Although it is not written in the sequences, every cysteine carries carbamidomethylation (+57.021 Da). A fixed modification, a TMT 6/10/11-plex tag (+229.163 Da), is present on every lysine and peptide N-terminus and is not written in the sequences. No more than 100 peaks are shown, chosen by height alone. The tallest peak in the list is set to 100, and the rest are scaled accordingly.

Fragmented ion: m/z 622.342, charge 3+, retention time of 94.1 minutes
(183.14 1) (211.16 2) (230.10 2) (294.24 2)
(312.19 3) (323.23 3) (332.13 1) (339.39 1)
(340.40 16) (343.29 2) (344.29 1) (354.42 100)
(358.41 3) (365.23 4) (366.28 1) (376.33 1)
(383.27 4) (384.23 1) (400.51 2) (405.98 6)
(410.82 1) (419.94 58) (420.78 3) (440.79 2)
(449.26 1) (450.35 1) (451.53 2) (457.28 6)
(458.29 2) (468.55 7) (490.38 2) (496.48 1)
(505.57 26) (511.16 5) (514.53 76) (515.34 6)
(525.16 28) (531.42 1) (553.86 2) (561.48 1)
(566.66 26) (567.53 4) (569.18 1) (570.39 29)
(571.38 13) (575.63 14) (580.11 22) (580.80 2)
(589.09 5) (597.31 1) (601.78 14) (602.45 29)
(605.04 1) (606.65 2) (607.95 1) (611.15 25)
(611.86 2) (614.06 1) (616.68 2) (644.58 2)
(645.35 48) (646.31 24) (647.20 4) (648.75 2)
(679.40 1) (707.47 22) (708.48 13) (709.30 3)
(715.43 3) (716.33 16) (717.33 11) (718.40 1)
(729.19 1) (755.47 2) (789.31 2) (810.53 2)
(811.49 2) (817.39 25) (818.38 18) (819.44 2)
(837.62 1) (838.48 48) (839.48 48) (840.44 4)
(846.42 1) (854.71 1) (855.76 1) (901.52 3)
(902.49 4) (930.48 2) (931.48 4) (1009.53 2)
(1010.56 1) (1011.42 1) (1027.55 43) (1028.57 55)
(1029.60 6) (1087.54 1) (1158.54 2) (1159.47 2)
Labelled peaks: b4^2 at 354.42; y9^2 at 514.53; b5^2 at 419.94; y5 at 645.35; b5 at 838.48; y9 at 1027.55; b3 at 570.39; b7^2 at 525.16; b8-H2O^2 or b8-NH3^2 at 566.66; b9^2 at 611.15; y7 at 817.39; y5 iso1 at 646.31; y10^2 at 580.11; b4 at 707.47; y6 at 716.33; b8^2 at 575.63; b9-H2O^2 at 601.78; b3 iso1 at 571.38; b2 at 457.28; y5^2 at 323.23; y8 at 930.48; y10 at 1158.54; b2 iso1 at 458.29
Plausible peptides: {"QVLHMPLTAPVCNR": "99%"}
Molecular formula: C78[13C]4H138N23[15N]O21S2 | Calculated monoisotopic mass: 1864.0014 Da | Intensity explained: 63% | Protein match: Protein NPAT (NPAT, Q14207) | Position in protein: 967-980 | Measured neutral mass: 1864.004 Da

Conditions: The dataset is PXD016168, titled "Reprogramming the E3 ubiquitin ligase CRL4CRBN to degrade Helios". The origin of the sample is Homo sapiens. Sample conditions: run type: fraction series; strain: Jurkat; material: cells; health: T-cell acute lymphoblastic leukemia cell line; time: 4 hours; tmt channels: vehicle (DMSO) x3, ALV1 1 µM, ALV2 1 µM; fraction: 7. Protease used: trypsin. Mass spectrometer: Orbitrap Fusion Lumos. Fragmentation method: CID. Fragment tolerance: 0.5 m/z.